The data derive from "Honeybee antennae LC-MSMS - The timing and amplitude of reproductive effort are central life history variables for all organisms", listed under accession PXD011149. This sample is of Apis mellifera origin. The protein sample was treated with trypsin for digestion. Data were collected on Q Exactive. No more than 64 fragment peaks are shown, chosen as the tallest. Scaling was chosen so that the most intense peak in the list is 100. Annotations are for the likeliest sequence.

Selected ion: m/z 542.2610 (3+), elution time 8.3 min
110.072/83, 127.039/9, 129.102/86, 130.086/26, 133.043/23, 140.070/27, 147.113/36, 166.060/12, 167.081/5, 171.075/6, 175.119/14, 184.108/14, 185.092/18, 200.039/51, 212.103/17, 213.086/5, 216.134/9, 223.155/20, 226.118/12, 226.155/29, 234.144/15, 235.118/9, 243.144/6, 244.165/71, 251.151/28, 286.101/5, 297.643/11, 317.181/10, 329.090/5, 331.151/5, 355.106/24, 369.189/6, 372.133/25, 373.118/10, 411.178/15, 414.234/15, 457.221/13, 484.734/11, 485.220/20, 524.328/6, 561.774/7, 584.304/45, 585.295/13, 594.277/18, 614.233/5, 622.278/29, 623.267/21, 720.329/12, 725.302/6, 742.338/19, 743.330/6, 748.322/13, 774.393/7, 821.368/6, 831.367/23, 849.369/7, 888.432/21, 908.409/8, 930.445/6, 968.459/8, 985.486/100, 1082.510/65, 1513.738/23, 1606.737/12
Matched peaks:
m/z 147.113: y1+ +K
m/z 244.165: y2+ +P
m/z 774.393: y6+
m/z 888.432: y7+ +N
m/z 985.486: y8+ +P
m/z 561.774: y9++ +H
m/z 129.102: y1-H2O+
m/z 130.086: y1-NH3+
m/z 226.155: y2-H2O+
m/z 968.459: y8-NH3+
m/z 484.734: y8-NH3++
m/z 212.103: b2-H2O+
m/z 213.086: b2-NH3+
m/z 372.133: b3-H2O+
m/z 373.118: b3-NH3+
m/z 485.220: b4-H2O+
m/z 622.278: b5-H2O+
m/z 623.267: b5-NH3+
m/z 411.178: int. C(cam)IH
m/z 614.233: int. PNC(cam)QN
m/z 110.072: imm H
m/z 133.043: imm C(cam)
Best hit: QTC(cam)IHPNC(cam)QNKPK
Conf.: high
Modified residues: carbamidomethylation on C3 and carbamidomethylation on C8
Molecular formula: C66H109N23O21S2
Precursor error: +0.1 ppm
Matched intensity: 51%
Neutral mass: 1623.761 Da
Residues whose order the peaks leave open: Q1-I4, C8-K11